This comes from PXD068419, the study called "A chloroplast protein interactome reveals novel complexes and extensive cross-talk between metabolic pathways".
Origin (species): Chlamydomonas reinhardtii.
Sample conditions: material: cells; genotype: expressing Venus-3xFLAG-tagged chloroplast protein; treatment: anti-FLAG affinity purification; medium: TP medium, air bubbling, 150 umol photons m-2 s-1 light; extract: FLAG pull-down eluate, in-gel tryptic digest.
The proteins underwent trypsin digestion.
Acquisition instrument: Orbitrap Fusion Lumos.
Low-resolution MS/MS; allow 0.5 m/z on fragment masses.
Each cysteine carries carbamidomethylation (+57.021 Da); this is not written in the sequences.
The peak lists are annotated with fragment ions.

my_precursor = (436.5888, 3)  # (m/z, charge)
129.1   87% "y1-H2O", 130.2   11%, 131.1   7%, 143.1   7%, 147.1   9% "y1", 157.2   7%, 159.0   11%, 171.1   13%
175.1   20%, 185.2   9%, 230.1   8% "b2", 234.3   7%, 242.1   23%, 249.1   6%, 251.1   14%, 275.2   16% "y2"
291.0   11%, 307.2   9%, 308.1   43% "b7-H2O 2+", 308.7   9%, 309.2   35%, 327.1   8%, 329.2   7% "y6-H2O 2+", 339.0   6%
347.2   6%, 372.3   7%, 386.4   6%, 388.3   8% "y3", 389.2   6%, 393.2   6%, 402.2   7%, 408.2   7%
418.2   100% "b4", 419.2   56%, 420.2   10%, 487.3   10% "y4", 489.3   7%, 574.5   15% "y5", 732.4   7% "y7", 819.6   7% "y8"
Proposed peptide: TKTSASGTSVLKK
Match probability: 99%
Elemental formula: C55H102N16O20; Calculated monoisotopic mass: 1306.7456 Da; Matched intensity: 49%; Cleavages seen: 9 of 12; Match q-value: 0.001; Source protein: Small ribosomal subunit protein uS3c (rps3, Q08365); Precursor neutral mass: 1306.745 Da